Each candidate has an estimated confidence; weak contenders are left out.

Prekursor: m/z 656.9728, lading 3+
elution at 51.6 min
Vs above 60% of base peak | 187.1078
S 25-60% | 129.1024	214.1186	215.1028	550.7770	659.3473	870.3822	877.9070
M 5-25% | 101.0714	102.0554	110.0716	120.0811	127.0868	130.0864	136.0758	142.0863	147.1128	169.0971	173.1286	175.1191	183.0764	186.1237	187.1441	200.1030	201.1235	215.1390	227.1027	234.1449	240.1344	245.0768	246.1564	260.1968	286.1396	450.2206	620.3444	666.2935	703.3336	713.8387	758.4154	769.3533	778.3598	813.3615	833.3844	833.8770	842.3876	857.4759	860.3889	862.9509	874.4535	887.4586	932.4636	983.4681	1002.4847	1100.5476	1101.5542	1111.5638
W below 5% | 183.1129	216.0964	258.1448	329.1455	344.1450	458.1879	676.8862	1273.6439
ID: DVAQEDAEKLGFSETDSK, probability 0.99
PTMs: none
Calculated monoisotopic mass: 1967.8960 Da
Precursor mass error: +0.3 ppm
Matched intensity: 56%
Backbone bonds with an ion: 12 of 17
Organism: Homo sapiens
Order taken from the database: D1-V2, D6-E8, S13-E14, T15-D16
What each peak is:
- y1, 147.1128
- y2, 234.1449
- y4, 450.2206
- y6, 666.2935
- y7, 813.3615
- y8, 870.3822
- y9, 983.4681
- y10, 1111.5638
- y13++, 713.8387
- y14++, 778.3598
- y15++, 842.3876
- y16++, 877.9070
- b2, 215.1028
- b3, 286.1396
- y1-H2O, 129.1024
- y1-NH3, 130.0864
- y14-H2O++, 769.3533
- y15-H2O++, 833.3844
- y15-NH3++, 833.8770
- a2, 187.1078
- a3, 258.1448
- internal AQ, 200.1030
- internal ED, 245.0768
- internal AQE, 329.1455
- imm. Q, 101.0714
- imm. E, 102.0554
- imm. F, 120.0811

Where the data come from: The specimen is from Homo sapiens. Recorded for this sample: material: bladder tissue; method: LC-MS/MS, Q Exactive HF. Proteins were cut into peptides with trypsin. Fragmentation: HCD.